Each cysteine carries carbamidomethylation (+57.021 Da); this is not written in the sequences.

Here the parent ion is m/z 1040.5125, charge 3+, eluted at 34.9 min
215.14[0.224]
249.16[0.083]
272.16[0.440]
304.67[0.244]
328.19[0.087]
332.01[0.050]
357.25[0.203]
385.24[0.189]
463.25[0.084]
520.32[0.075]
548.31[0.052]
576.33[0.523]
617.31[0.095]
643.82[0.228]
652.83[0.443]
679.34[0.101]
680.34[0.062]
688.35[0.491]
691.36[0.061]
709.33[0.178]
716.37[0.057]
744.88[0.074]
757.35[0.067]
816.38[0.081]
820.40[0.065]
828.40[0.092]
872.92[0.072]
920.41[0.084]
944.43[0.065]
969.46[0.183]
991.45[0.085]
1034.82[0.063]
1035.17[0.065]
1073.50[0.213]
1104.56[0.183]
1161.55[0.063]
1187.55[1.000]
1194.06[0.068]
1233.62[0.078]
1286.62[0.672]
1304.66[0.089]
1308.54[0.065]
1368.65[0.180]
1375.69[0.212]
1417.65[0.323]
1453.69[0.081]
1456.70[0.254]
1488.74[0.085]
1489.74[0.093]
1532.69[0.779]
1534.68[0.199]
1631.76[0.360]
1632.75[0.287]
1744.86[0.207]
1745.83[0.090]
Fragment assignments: y3 at 463.25, y4 at 576.33, y5 at 691.36, y6 at 820.40, y9 at 1073.50, y10 at 1187.55, y11 at 1286.62, y11^2+ at 643.82, y12 at 1417.65, y12^2+ at 709.33, y13 at 1532.69, y14 at 1631.76, y14^2+ at 816.38, y15 at 1744.86, y15^2+ at 872.92, y21^2+ at 1194.06, b2 at 215.14, b3 at 272.16, b4 at 385.24, b5 at 548.31, b10 at 1104.56, b11 at 1233.62, b11^2+ at 617.31, b12 at 1304.66, b12^2+ at 652.83, b13 at 1375.69, b13^2+ at 688.35, b14^2+ at 744.88, b13-H2O^2+ at 679.34, a4 at 357.25, a5 at 520.32, parent-NH3^3+ at 1034.82, internal-LVD at 328.19
First choice: TLGLYGKDQQEAALVDMVND[Dehydrated]GVEDLRCK, 80%
Observed mass: 3118.516 Da

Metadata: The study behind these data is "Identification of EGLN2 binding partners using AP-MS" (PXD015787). Material from Homo sapiens was analysed. The sample: material: cell lysate GST pull-down; extract: GST affinity purification, tryptic peptides. Proteolytic enzyme: trypsin. Acquired on Q Exactive with HCD.